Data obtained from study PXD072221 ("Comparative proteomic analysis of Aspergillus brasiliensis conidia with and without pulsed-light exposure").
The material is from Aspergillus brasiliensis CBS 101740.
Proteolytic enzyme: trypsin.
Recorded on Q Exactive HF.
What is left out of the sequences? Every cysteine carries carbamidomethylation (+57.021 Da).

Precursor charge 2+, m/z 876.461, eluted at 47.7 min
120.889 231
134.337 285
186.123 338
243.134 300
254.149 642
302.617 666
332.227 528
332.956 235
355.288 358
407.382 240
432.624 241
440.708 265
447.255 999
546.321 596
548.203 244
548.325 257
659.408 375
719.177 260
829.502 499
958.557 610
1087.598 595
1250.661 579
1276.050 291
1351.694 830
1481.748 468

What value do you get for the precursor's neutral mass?
From (m/z − 1.00728) × 2 we get 1750.907 Da.

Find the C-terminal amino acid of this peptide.
Lysine, written K.

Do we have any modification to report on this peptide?
Yes - deamidation on N13.

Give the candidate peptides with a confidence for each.
GTIETYEEGLIVN(+0.98)GKK
Posterior probability: 98%

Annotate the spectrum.
* 332.227 = y3
* 447.255 = y4
* 546.321 = y5
* 659.408 = y6
* 829.502 = y8
* 958.557 = y9
* 1087.598 = y10
* 1250.661 = y11
* 1351.694 = y12
* 254.149 = b3-H2O
* 186.123 = internal GK
* 243.134 = internal IE